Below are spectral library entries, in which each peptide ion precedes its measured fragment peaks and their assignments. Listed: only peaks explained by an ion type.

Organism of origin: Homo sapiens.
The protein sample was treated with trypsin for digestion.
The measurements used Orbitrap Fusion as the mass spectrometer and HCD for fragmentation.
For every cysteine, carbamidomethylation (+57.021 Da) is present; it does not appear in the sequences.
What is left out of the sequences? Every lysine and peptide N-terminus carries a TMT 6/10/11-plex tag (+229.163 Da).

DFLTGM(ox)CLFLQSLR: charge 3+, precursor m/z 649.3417
763.444   999 y6; 616.379   417 y5; 120.081   398 imm F; 503.294   290 y4; 1036.560   274 y8; 605.350   264 b3;
876.531   261 y7; 706.398   243 b4; 910.455   221 b6; 492.266   161 b2; 133.043   153 imm C(cam); 375.235   134 y3;
175.119   133 y1; 230.170   120 intact tag; 1070.487   120 b7; 486.270   51 y4-NH3; 261.161   50 int(FL); 1183.580   47 b8;
233.165   44 int(FL-CO)
Reliability: very high

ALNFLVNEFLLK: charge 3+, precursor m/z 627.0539
120.081   999 imm F; 675.403   558 b4; 489.359   552 y2; 376.276   450 y1; 788.488   399 b5; 602.445   310 y3;
887.556   279 b6; 528.334   209 b3; 749.513   186 y4; 230.170   160 intact tag; 1130.633   145 b8; 391.161   90 int(NEF);
992.599   88 y6; 1001.598   60 b7; 647.408   60 a4; 878.552   54 y5; 760.493   43 a5; 343.162   37 int(VNE);
414.292   36 b2
Reliability: very high

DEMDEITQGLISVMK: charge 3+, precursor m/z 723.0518
693.417   999 y4; 507.316   890 y2; 849.350   812 b5; 962.434   611 b6; 376.275   500 y1; 806.501   434 y5;
1248.560   406 b9; 606.385   308 y3; 1063.483   261 b7; 720.307   258 b4; 230.170   177 intact tag; 976.609   157 y7;
287.134   157 int(TQG); 230.113   143 int(TQ); 1361.651   132 b10; 1045.477   115 b7-H2O; 104.053   103 imm M; 1191.538   91 b8;
186.087   89 int(QG); 944.423   82 b6-H2O; 215.138   58 int(IT); 605.281   56 b3; 821.354   54 a5; 934.439   54 a6;
587.270   52 b3-H2O; 919.584   48 y6
Reliability: very high